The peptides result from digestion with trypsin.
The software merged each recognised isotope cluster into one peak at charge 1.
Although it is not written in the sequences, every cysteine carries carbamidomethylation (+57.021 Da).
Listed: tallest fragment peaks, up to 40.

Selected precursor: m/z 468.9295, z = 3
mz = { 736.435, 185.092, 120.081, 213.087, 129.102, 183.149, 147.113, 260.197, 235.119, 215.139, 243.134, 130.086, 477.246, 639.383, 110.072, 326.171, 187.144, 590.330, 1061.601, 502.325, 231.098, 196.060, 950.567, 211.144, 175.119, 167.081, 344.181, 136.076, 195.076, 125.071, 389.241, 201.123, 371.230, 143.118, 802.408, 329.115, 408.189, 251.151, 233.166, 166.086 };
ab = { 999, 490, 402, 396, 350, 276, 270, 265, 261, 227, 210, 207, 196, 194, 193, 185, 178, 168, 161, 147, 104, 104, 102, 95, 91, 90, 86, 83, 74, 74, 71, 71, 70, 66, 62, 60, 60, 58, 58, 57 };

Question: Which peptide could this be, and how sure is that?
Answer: DPIETLPHIELK
Probability correct: 0.99
Alternative assignments: none close

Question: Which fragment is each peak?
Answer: [(736.435, "y6"), (185.092, "a2"), (213.087, "b2"), (129.102, "y1-H2O"), (183.149, "int(PI-CO)"), (147.113, "y1"), (260.197, "y2"), (235.119, "int(PH)"), (215.139, "int(TL)"), (243.134, "int(IE)"), (130.086, "y1-NH3"), (477.246, "int(PHIE)"), (639.383, "y5"), (110.072, "imm. H"), (326.171, "b3"), (187.144, "int(TL-CO)"), (590.330, "int(PHIEL)"), (1061.601, "y9-H2O"), (502.325, "y4"), (231.098, "int(ET)"), (950.567, "y8"), (211.144, "int(PI)"), (344.181, "int(IET)"), (195.076, "b2-H2O"), (389.241, "y3"), (371.230, "y3-H2O"), (251.151, "int(HI)")]